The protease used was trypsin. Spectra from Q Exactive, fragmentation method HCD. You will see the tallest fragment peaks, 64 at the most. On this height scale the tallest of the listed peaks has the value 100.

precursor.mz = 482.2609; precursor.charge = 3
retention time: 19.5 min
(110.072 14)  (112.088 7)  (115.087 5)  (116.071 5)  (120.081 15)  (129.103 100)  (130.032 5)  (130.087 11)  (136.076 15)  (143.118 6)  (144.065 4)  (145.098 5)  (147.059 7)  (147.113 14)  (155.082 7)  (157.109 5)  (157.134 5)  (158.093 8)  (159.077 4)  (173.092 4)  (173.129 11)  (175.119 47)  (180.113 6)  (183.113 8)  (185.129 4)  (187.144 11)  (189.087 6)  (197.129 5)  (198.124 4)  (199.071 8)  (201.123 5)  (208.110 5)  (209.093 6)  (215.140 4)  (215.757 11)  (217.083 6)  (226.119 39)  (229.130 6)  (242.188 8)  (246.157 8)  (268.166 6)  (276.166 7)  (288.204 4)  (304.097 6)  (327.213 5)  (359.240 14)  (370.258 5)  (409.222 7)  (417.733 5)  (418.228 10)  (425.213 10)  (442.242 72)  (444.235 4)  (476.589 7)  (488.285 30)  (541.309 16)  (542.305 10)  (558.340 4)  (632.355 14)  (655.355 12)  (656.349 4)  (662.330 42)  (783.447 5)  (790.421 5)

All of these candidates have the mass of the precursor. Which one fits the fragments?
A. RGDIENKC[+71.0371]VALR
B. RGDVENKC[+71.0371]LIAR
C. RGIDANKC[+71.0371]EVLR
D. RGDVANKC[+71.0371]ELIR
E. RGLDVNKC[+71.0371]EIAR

Candidate E, RGLDVNKC[+71.0371]EIAR. The b and y ion matches total 5 for A, 3 for B, 4 for C, 2 for D and 11 for E.

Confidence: 0.90
Peak labels:
442.242  b4
175.119  y1
662.330  y5
488.285  y4
541.309  b5
359.240  y3
655.355  b6
425.213  b4-NH3
158.093  y1-NH3
246.157  y2
112.088  imm. R-NH3
476.589  precursor-NH3^3
229.130  y2-NH3
327.213  b3
790.421  y6
783.447  b7
157.109  y1-H2O